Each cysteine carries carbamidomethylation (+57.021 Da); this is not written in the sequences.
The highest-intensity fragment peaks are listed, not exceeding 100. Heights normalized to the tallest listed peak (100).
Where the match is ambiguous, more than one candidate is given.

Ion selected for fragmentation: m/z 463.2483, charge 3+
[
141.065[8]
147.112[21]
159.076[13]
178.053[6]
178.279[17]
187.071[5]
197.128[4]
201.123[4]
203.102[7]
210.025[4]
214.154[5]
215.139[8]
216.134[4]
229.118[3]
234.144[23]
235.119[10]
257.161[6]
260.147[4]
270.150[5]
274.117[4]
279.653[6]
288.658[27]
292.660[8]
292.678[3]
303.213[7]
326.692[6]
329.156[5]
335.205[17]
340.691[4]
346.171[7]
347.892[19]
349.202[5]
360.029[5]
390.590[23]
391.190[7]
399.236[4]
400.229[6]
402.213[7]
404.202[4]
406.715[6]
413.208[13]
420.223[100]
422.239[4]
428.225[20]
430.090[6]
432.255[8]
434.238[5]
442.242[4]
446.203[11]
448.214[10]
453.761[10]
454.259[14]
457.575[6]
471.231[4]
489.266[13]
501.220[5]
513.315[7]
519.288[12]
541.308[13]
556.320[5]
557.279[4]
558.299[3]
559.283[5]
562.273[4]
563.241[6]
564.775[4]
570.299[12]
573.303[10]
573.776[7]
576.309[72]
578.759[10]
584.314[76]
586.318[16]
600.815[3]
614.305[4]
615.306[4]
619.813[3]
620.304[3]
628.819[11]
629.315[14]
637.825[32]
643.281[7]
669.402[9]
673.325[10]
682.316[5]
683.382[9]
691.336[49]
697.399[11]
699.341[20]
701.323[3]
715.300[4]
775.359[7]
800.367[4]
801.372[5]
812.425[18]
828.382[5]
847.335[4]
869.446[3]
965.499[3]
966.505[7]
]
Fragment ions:
  147.112 y1
  201.123 LD-CO internal
  215.139 a2
  229.118 LD internal
  260.147 y4++
  279.653 y5-H2O++
  288.658 y5++
  292.660 b5++
  303.213 y2
  340.691 b6-NH3++
  346.171 y6++
  349.202 b6++
  399.236 b3
  406.715 b7++
  432.255 y3
  457.575 parent-NH3+++
  471.231 ERAN internal
  519.288 y4
  556.320 a5
  558.299 y5-H2O
  559.283 y5-NH3
  573.303 y10++
  576.309 y5
  584.314 b5
  628.819 y11-H2O++
  629.315 y11-NH3++
  637.825 y11++
  669.402 a6
  673.325 y6-H2O
  691.336 y6
  697.399 b6
  812.425 b7
  869.446 b8
Putative peptide: IERANLDGSERK
Match probability: 0.99
PTMs: none | Calculated monoisotopic mass: 1386.7215 Da | Precursor mass error: +1.1 ppm | Matched intensity: 43% | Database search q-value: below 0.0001 | Order not shown by the fragments: A4-N5
Likely also present: GEPHHELPPGSTK, 3+, precursor 462.56. Ions: b2 187.071, y5 489.266, y6 586.318, b7 800.367, y9 965.499

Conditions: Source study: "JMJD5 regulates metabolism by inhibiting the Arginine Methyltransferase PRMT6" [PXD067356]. The study covers Homo sapiens and Mus musculus. Experimental condition: genotype: JMJD5 wild type. The sample was digested using trypsin. Precursors were fragmented using HCD; instrument: Orbitrap Fusion Lumos.